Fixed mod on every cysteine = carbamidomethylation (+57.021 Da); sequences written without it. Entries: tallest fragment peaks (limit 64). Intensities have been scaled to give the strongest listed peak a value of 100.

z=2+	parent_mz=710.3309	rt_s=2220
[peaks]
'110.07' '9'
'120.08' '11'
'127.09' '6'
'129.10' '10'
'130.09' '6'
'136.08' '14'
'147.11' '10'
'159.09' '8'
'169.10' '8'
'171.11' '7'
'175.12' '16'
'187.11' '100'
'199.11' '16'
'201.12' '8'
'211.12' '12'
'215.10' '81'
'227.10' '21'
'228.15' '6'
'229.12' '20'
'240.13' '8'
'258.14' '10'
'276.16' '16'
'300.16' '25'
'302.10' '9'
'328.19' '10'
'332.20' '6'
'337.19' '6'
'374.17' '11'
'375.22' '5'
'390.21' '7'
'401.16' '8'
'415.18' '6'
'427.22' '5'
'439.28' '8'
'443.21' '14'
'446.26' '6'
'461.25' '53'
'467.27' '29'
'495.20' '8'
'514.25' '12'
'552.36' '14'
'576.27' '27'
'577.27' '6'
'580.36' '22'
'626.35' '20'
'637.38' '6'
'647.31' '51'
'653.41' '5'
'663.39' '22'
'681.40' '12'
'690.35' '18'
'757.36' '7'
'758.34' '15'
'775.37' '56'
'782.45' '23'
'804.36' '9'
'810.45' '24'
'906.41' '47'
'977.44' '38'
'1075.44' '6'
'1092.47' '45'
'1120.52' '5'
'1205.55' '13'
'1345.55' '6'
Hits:
1. DVLDAMQADANTR: 99%
Modifications: none
Chemical formula: C56H94N18O23S
Error: +0.9 ppm
Share of listed intensity explained: 59%
Cleavages seen: 11 of 12
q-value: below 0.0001
Neutral mass: 1418.647 Da
Order not shown by the fragments: D1-V2
Fragment annotation: {"y1": 175.12, "a2": 187.11, "internal-LD-CO": 201.12, "b2": 215.10, "internal-LD": 229.12, "y2": 276.16, "internal-LDA": 300.16, "b3": 328.19, "y3": 390.21, "b4": 443.21, "y4": 461.25, "b5": 514.25, "y5": 576.27, "y6": 647.31, "y7-H2O": 757.36, "y7-NH3": 758.34, "y7": 775.37, "y8": 906.41, "y9": 977.44, "y10-NH3": 1075.44, "y10": 1092.47, "y11": 1205.55}

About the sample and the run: The digesting enzyme was trypsin. Fragmentation: HCD; instrument: Q Exactive.